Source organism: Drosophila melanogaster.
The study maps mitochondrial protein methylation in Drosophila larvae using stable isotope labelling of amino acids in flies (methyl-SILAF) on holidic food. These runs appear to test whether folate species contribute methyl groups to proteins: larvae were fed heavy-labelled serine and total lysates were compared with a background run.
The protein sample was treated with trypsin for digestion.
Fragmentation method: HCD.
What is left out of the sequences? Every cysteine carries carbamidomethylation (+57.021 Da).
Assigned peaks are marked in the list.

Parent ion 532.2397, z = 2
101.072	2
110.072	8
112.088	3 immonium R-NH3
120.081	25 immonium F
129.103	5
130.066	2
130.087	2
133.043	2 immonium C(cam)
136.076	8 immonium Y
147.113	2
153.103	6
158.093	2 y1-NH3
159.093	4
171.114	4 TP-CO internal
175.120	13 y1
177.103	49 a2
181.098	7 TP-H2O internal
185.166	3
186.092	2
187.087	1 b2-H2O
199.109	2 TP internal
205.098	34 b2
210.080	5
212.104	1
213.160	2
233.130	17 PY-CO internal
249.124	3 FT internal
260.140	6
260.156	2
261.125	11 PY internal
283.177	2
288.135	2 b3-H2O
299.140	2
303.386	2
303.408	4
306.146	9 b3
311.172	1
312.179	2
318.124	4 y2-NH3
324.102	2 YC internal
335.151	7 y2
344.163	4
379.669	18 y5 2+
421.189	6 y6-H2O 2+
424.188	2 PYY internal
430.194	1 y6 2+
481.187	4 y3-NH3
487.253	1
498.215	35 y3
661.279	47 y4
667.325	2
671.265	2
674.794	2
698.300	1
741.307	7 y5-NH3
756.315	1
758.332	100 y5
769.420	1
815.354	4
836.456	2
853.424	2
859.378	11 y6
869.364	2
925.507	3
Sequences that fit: {"GFTPYYCR": "99%"}
Mods: only the fixed ones; Molecular formula: C49H66N12O13S; Theoretical neutral mass: 1062.4593 Da; Precursor mass error: +5.2 ppm; Matched intensity: 82%; Protein: Mitochondrial 2-oxoglutarate/malate carrier protein (Dmel\CG1907, Q9VAJ9); Taxon: Drosophila melanogaster; Neutral mass: 1062.465 Da; Residues whose order the peaks leave open: G1-F2